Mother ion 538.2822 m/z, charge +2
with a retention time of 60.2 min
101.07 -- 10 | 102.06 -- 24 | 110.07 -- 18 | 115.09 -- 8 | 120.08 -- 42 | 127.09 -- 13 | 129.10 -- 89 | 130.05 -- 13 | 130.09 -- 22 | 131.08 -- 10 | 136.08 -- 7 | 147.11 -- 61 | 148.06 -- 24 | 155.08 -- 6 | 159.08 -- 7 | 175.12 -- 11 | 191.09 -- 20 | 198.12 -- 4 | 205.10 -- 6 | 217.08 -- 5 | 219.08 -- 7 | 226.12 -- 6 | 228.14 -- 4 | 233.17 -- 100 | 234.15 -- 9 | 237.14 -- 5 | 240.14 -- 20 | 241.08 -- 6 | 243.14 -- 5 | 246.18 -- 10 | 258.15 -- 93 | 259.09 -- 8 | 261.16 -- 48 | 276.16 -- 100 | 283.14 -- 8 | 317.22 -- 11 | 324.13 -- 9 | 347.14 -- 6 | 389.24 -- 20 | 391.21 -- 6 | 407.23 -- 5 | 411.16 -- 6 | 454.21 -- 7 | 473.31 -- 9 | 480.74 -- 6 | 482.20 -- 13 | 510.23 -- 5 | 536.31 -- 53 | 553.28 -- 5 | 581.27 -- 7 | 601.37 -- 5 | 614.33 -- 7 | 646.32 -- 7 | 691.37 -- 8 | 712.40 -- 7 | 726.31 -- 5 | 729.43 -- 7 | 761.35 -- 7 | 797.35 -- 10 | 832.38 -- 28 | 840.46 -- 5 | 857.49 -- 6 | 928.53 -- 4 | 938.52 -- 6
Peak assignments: y1 +K = 147.11, y2 +V = 246.18, y3 +A = 317.22, y5 +GV = 473.31, y6 +Q = 601.37, y7 +Q = 729.43, y8 +Q = 857.49, y9 +A = 928.53, b2 +M[+15.9949]A = 219.08, b3 +Q = 347.14, y1-18 = 129.10, y1-17 = 130.09, y7-17 = 712.40, y8-17 = 840.46, b2-64 = 155.08, b3-64 = 283.14, a2 = 191.09, imm Q = 101.07
Assignment: M[+15.9949]AQQQGVAVK, almost certain
PTMs: oxidation on M1
Calculated monoisotopic mass: 1074.5492 Da
Precursor mass error: +0.6 ppm
Bond coverage: 8 of 9
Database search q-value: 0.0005
Measured neutral mass: 1074.550 Da

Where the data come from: Conditions of this sample: organism: human gut metagenome; material: feces; clinical group: healthy. The peptides result from digestion with trypsin. These are HCD spectra acquired on orbitrap.